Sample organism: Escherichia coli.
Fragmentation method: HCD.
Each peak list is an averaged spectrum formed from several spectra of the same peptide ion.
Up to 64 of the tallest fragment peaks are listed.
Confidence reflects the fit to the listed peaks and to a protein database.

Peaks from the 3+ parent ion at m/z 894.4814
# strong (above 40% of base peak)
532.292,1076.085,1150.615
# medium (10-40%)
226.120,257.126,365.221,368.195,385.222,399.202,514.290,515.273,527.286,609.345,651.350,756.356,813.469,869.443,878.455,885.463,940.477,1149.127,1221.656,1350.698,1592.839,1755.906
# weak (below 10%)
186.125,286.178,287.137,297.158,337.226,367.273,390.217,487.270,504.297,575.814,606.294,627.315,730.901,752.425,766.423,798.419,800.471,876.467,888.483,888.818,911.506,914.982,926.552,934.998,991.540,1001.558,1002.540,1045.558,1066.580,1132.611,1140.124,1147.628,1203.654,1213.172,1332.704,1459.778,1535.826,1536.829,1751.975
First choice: AANKFPAIIYGGKEAPLAIELDHDK (prob. 99%)
Mods: none
Chemical formula: C123H193N31O36
Matched intensity: 59%
Source protein: Large ribosomal subunit protein bL25 (rplY, P68919)
Fragment annotation:
186.125	GK internal
257.126	b3
368.195	b4-NH3
385.222	b4
390.217	NKF internal
399.202	y3
487.270	NKFP internal
504.297	a5
527.286	y9^2+
532.292	b5
575.814	y10^2+
627.315	y5
730.901	b14^2+
756.356	y6
766.423	b15^2+
813.469	b8
869.443	y7
878.455	y16^2+
888.483	precursor-H2O^3+
888.818	precursor-NH3^3+
926.552	b9
934.998	y17^2+
940.477	y8
991.540	y18^2+
1066.580	y20-H2O^2+
1132.611	y10-H2O
1140.124	y21-H2O^2+
1149.127	y21^2+
1150.615	y10
1203.654	b12
1213.172	y22^2+
1221.656	y11
1350.698	y12
1535.826	y14
1536.829	y14 iso1
1592.839	y15
1755.906	y16